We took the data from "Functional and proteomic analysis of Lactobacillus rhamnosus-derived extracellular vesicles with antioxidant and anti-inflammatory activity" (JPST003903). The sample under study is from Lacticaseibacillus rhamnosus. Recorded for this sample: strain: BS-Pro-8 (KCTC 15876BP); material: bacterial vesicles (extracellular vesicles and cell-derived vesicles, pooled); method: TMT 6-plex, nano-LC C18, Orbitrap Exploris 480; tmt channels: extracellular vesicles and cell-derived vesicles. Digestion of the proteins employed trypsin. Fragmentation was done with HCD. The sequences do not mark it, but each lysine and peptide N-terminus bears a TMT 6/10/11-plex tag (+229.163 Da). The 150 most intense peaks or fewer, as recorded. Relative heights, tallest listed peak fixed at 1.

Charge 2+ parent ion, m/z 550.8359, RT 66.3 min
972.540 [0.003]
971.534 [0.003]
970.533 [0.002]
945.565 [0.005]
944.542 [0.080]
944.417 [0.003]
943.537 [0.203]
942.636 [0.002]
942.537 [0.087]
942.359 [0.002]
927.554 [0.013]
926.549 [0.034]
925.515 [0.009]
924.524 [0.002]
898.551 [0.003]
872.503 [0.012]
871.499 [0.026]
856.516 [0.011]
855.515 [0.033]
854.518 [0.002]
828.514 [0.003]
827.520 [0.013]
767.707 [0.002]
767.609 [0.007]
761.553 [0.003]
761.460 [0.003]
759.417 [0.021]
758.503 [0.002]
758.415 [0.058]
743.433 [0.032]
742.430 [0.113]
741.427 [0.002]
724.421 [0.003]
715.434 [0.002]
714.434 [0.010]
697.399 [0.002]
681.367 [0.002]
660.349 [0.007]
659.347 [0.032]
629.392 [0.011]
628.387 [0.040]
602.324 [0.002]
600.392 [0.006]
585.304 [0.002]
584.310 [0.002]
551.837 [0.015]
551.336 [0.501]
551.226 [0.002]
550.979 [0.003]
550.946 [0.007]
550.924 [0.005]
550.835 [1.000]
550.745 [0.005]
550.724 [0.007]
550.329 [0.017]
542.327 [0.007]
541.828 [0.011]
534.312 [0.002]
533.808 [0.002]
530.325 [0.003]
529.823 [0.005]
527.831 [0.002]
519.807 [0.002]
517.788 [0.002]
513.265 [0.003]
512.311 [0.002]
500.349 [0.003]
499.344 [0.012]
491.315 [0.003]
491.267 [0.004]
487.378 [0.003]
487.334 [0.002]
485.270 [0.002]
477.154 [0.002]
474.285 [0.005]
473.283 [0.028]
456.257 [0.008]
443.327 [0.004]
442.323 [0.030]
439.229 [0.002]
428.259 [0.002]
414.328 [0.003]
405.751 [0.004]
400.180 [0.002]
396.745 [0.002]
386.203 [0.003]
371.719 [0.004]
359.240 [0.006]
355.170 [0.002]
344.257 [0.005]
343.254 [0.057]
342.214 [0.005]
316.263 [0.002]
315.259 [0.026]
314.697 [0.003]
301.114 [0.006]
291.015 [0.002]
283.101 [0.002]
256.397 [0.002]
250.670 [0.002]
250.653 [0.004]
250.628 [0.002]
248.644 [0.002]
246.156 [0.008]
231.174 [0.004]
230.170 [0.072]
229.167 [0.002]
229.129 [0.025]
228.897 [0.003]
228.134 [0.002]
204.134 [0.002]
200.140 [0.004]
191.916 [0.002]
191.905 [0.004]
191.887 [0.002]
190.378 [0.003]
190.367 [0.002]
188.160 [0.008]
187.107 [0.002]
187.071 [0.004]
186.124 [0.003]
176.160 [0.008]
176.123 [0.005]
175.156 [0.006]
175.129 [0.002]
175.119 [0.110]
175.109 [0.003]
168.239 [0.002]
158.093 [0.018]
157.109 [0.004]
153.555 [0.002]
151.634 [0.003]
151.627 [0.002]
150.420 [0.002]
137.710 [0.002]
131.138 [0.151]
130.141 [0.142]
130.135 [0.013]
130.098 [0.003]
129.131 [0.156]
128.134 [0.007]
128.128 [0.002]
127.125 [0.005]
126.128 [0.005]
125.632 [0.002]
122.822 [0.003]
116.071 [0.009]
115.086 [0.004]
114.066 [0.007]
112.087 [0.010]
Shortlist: {"LVGENIAR": 0.99}
PTMs: only the fixed ones
Molecular formula: C45[13C]4H86N13[15N]O14
Monoisotopic mass: 1099.6552 Da
Precursor mass error: +1.8 ppm
Backbone bonds with an ion: 7 of 7
Protein's organism: Lacticaseibacillus rhamnosus
Order not fixed by the main ion series: none
Annotation: imm R-NH3 (112.087), reporter ion (126.128), reporter ion (127.125), reporter ion (128.128), reporter ion (128.134), reporter ion (129.131), reporter ion (130.135), reporter ion (130.141), reporter ion (131.138), y1-H2O (157.109), y1-NH3 (158.093), y1 (175.119), y1 isotope (176.123), internal GE (187.071), internal NI-CO (200.140), internal NI (228.134), y2-NH3 (229.129), whole tag (230.170), whole tag isotope (231.174), y2 (246.156), internal GEN-H2O (283.101), internal GEN (301.114), a1 (315.259), a1 isotope (316.263), y3-NH3 (342.214), b1 (343.254), b1 isotope (344.257), y3 (359.240), internal VGEN (400.180), a2 (414.328), b2 (442.323), b2 isotope (443.327), y4-NH3 (456.257), y4 (473.283), y4 isotope (474.285), b3 (499.344), b3 isotope (500.349), precursor-H2O(2+) (541.828), precursor-H2O(2+) isotope (542.327), precursor(2+) (550.835), y5-H2O (584.310), y5-NH3 (585.304), a4 (600.392), y5 (602.324), b4 (628.387), b4 isotope (629.392), y6 (659.347), y6 isotope (660.349), a5 (714.434), a5 isotope (715.434), b5-H2O (724.421), b5 (742.430), b5 isotope (743.433), y7 (758.415), y7 isotope (759.417), a6 (827.520), b6 (855.515), b6 isotope (856.516), a7 (898.551), b7 (926.549), b7 isotope (927.554)